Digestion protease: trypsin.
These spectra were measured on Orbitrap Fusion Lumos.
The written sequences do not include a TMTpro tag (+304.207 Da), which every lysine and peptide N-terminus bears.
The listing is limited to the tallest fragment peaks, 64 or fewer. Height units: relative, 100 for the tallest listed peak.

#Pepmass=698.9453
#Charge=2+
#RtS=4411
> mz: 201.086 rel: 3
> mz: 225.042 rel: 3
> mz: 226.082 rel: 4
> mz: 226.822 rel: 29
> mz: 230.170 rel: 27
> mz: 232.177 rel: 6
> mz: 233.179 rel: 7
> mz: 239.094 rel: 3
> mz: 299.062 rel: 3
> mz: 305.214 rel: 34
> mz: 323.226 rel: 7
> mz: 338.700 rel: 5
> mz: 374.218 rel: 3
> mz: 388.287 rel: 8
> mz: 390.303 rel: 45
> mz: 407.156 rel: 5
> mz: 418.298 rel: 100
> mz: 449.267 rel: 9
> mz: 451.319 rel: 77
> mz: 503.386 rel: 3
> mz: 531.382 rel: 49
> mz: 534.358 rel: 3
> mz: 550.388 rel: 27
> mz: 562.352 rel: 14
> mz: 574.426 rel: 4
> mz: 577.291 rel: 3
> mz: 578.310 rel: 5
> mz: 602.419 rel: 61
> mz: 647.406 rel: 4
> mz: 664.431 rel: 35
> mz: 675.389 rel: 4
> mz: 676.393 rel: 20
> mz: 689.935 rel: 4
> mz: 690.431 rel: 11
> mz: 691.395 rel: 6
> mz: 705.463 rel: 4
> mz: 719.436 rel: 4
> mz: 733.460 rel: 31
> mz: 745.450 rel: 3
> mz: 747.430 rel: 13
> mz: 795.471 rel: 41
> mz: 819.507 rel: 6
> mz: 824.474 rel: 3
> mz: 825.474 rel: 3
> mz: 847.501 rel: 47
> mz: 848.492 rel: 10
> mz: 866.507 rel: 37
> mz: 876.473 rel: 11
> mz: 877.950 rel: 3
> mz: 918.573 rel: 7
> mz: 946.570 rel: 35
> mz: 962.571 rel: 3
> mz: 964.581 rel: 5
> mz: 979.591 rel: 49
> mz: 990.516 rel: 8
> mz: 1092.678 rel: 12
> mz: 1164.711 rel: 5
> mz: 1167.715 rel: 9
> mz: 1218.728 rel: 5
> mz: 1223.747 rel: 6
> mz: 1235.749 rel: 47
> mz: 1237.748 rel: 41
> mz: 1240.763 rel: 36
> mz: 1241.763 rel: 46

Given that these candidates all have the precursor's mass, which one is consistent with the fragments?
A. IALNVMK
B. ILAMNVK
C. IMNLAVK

The answer is B.

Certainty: very strong, 99%
Identified fragments: 418.30: b1, 451.32: y1, 602.42: b3, 531.38: b2, 979.59: y6, 847.50: b5, 390.30: a1, 795.47: y4, 866.51: y5, 946.57: b6, 664.43: y3, 305.21: intact tag, 733.46: b4, 550.39: y2, 690.43: p-NH3++, 918.57: a6, 819.51: a5, 689.94: p-H2O++, 647.41: y3-NH3, 705.46: a4, 574.43: a3, 503.39: a2, 962.57: y6-NH3